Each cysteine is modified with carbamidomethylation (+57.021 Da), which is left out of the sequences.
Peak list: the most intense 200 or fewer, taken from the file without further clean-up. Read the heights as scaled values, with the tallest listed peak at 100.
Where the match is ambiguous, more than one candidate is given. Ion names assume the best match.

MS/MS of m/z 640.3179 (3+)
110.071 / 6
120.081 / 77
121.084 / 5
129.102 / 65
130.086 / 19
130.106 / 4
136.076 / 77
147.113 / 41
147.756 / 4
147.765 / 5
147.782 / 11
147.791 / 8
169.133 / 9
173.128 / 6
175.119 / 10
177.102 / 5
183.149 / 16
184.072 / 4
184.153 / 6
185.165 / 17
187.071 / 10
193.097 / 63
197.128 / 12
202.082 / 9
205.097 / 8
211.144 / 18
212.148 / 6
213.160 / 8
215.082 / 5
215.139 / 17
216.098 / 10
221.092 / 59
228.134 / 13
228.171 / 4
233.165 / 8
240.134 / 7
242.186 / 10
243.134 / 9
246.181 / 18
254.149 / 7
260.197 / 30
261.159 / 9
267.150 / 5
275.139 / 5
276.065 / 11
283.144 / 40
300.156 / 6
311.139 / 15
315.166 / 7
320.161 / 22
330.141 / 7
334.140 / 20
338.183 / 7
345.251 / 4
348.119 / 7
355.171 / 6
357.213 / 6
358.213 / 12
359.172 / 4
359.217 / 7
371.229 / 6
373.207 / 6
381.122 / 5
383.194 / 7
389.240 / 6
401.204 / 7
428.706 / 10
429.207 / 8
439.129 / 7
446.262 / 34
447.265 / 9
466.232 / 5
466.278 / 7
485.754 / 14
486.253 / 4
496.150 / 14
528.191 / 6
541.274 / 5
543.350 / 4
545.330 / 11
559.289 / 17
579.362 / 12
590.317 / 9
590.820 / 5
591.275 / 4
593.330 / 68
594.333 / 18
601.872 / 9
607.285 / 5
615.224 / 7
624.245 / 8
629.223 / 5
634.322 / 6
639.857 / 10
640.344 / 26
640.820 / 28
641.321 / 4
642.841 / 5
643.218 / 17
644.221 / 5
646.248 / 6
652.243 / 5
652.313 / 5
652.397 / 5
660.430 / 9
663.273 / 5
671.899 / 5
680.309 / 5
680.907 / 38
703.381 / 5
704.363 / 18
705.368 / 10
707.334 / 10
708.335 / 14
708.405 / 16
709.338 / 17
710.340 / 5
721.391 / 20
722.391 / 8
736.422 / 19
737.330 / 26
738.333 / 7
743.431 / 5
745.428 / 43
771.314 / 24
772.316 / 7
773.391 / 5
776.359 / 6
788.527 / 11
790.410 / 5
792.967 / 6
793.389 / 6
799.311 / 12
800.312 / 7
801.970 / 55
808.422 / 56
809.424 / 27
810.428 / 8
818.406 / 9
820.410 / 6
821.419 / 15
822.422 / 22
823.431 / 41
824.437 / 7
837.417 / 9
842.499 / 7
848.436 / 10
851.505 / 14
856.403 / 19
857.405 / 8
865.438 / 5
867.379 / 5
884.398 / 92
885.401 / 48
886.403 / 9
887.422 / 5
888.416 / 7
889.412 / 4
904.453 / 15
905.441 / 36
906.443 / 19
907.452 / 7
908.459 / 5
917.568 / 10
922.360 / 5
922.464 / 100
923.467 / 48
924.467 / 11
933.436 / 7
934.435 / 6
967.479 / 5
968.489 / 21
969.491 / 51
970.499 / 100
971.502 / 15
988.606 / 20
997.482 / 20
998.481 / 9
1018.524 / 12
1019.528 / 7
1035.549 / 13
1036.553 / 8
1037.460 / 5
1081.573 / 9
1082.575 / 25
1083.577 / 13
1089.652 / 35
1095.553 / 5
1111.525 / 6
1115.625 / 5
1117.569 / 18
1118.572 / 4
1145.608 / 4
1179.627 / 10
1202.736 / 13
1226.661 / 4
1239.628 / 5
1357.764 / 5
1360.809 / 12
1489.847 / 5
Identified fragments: 120.081 is immonium F, 121.084 is immonium F isotope, 129.102 is y1-H2O, 130.086 is y1-NH3, 130.106 is y1-H2O isotope, 136.076 is immonium Y, 147.113 is y1, 242.186 is b2, 260.197 is y2, 300.156 is internal GEI, 315.166 is internal INS, 330.141 is internal NSQ, 334.140 is internal FGE, 357.213 is b3, 371.229 is y3-H2O, 381.122 is internal CYG, 389.240 is y3, 439.129 is internal DCY, 446.262 is y4, 447.265 is y4 isotope, 496.150 is internal DCYG, 528.191 is internal CYGF, 591.275 is b10-NH3²⁺, 593.330 is y5, 594.333 is y5 isotope, 652.313 is a5, 680.309 is b5, 703.381 is y6-H2O, 704.363 is y6-NH3, 705.368 is y6-NH3 isotope, 709.338 is a6, 710.340 is a6 isotope, 721.391 is y6, 722.391 is y6 isotope, 737.330 is b6, 738.333 is b6 isotope, 790.410 is y7-H2O, 808.422 is y7, 809.424 is y7 isotope, 810.428 is y7 2nd isotope, 856.403 is a7, 857.405 is a7 isotope, 867.379 is b7-NH3, 884.398 is b7, 885.401 is b7 isotope, 886.403 is b7 2nd isotope, 887.422 is b7 3rd isotope, 904.453 is y8-H2O, 905.441 is y8-NH3, 906.443 is y8-NH3 isotope, 907.452 is y8-NH3 2nd isotope, 908.459 is y8-NH3 3rd isotope, 922.464 is y8, 923.467 is y8 isotope, 924.467 is y8 2nd isotope, 969.491 is a8, 997.482 is b8, 998.481 is b8 isotope, 1018.524 is y9-NH3, 1019.528 is y9-NH3 isotope, 1035.549 is y9, 1036.553 is y9 isotope, 1111.525 is b9, 1239.628 is y11
Possible peptides:
  IKDCYGFINSQFGEIK [99%]
PTMs: only the fixed ones
Calculated mass: 1917.9295 Da
Bond coverage: 13 of 15
Order not fixed by the main ion series: I1-K2, C4-Y5

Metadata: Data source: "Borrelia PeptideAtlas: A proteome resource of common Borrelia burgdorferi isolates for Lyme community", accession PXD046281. Biological source: Borreliella burgdorferi. The sample: run type: fraction series; strain: B31-5A4; extract: total proteome, high pH reversed-phase fractionation; fraction: fraction 7.